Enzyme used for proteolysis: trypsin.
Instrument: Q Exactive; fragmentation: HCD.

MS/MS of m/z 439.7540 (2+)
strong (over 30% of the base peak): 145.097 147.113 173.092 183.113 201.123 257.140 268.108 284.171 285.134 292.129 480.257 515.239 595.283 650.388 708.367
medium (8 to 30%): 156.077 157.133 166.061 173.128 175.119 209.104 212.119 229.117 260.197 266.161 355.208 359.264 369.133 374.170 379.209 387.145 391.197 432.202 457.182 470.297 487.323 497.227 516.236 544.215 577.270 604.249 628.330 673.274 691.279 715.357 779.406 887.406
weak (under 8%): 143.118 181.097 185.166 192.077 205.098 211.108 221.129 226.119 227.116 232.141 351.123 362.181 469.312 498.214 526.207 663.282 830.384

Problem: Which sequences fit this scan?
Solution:
1. EVYQVLK	99%

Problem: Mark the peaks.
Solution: y1+ = 147.113 | a2+ = 201.123 | b2-H2O+ = 211.108 | b2+ = 229.117 | y2+ = 260.197 | y3+ = 359.264 | b3-H2O+ = 374.170 | y4-H2O+ = 469.312 | y4-NH3+ = 470.297 | y4+ = 487.323 | y5+ = 650.388 | b6-NH3+ = 715.357

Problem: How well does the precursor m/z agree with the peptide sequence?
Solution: Theoretical m/z = 439.7527, thus error = +2.9 ppm.

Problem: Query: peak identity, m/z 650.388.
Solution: You are looking at y5+ at m/z 650.388, which corresponds to the last 5 residues (YQVLK), charge 1+.